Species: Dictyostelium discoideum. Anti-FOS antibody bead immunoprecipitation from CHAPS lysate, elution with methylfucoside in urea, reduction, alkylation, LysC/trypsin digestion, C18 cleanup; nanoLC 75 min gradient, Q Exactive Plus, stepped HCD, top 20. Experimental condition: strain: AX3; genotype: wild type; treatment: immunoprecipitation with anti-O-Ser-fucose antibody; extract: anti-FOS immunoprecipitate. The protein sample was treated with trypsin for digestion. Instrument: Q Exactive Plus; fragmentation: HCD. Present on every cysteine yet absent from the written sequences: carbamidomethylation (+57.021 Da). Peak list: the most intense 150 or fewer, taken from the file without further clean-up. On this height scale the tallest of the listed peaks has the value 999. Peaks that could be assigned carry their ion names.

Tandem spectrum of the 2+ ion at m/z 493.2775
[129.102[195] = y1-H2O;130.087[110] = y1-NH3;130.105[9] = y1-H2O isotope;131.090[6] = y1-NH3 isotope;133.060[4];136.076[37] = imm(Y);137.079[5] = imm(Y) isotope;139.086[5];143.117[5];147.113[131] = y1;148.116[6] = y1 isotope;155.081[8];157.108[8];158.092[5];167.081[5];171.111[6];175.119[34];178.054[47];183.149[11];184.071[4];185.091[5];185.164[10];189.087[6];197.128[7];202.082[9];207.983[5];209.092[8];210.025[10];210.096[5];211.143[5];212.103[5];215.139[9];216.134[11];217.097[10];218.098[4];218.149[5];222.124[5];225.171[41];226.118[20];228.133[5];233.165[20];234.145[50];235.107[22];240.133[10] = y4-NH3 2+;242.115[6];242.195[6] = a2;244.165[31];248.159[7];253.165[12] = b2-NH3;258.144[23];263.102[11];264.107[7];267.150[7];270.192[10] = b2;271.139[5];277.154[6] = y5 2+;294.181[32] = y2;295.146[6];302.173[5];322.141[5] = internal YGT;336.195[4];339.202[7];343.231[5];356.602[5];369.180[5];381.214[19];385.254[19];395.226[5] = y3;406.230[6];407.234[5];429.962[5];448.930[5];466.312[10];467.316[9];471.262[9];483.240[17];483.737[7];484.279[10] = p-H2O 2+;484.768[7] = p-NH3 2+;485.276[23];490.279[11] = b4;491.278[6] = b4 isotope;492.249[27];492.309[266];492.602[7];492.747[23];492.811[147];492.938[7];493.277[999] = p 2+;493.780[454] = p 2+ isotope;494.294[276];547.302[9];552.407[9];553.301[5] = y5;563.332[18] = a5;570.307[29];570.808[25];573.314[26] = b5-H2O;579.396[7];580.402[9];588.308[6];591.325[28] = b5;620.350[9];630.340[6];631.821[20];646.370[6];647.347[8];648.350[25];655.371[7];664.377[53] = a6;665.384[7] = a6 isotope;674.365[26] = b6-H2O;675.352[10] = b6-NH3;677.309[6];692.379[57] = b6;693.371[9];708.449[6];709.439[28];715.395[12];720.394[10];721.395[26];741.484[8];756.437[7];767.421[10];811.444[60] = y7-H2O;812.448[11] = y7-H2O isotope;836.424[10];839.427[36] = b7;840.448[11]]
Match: RLYGTTFK
Match probability: 0.99
Alternative assignments: none in contention
Modified residues: none
Chemical formula: C46H72N12O12
Precursor error: +1.2 ppm
Matched intensity: 58%
Backbone bonds with an ion: 6 of 7
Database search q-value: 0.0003
Protein match: Large ribosomal subunit protein eL31 (rpl31, Q54XB5)
Location: 18-25
Precursor neutral mass: 984.540 Da